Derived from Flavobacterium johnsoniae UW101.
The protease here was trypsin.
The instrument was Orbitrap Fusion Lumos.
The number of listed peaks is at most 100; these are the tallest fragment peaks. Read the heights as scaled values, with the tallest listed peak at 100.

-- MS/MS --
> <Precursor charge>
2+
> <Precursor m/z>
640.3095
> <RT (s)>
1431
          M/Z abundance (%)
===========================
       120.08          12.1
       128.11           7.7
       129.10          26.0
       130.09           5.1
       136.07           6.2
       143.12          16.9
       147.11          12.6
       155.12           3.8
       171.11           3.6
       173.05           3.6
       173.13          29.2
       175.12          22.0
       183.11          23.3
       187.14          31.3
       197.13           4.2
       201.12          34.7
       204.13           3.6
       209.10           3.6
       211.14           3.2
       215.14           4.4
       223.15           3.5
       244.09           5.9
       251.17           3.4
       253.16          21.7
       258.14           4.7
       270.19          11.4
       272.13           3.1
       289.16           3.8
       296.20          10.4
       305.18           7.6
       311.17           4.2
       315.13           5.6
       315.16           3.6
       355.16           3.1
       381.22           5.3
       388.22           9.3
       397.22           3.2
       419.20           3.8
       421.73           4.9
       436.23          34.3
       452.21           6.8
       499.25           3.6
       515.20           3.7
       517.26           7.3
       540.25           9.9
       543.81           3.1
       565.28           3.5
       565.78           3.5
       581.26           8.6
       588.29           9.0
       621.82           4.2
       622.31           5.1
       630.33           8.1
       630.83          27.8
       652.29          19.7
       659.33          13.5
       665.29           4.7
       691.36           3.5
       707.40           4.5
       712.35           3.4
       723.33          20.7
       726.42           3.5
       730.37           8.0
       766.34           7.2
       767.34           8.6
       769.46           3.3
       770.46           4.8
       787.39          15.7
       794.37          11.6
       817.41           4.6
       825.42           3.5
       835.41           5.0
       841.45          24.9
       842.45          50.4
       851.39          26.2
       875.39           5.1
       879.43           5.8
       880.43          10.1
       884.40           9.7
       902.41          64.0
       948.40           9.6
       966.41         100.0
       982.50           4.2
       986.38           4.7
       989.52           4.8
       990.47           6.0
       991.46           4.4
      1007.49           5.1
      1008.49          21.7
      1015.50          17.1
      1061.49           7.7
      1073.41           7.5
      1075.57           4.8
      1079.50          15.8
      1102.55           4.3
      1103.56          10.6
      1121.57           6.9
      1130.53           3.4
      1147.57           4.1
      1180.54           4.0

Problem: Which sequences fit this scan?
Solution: VTIN(+0.98)GAAAEM(+15.99)GTK
Estimated confidence: confident
Next best: none in contention

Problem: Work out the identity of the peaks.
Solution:
mz,ion
129.10,y1-H2O
130.09,y1-NH3
147.11,y1
173.13,a2
183.11,b2-H2O
201.12,b2
244.09,internal N(+0.98)GA
296.20,b3-H2O
305.18,y3
315.13,internal N(+0.98)GAA
388.22,y4-CH4SO
452.21,y4
517.26,y5-CH4SO
540.25,y11 2+
581.26,y5
588.29,y6-CH4SO
652.29,y6
659.33,y7-CH4SO
723.33,y7
730.37,y8-CH4SO
787.39,y9-CH4SO
794.37,y8
851.39,y9
902.41,y10-CH4SO
948.40,y10-H2O
966.41,y10
1015.50,y11-CH4SO
1061.49,y11-H2O
1079.50,y11
1180.54,y12

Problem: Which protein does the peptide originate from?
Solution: Pseudouridine synthase (Fjoh_0236, A5FNF2), residues 32 to 44.

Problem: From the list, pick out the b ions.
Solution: b2.